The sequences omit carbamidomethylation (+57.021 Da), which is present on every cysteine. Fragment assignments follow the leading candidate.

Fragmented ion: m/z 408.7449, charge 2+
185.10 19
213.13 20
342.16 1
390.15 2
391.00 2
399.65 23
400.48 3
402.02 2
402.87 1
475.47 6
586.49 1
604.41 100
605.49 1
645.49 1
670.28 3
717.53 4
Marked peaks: 475.47 -> y4; 604.41 -> y5; 717.53 -> y6; 213.13 -> b2; 670.28 -> b6; 185.10 -> a2; 399.65 -> precursor-18^2+; 605.49 -> y5 isotope
Top hit: VIESLQK
Reliability: 0.85
Could also be: IVESQIK [0.10]
More than one peptide fits the precursor and some of the fragments.
Precursor error: -0.0 ppm; Matched intensity: 93%; Bond coverage: 4 of 6; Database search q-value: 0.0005; Precursor neutral mass: 815.475 Da; Order not shown by the fragments: S4-Q6

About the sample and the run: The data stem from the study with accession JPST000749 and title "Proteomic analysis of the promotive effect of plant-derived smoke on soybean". The study uses proteomics to examine how plant-derived smoke promotes the growth of soybean. Sample details: organism: Glycine max (soybean). Peptides were produced with trypsin as the protease. The spectra were recorded on LTQ Orbitrap. Fragments were measured at unit resolution, so match them within 0.5 m/z.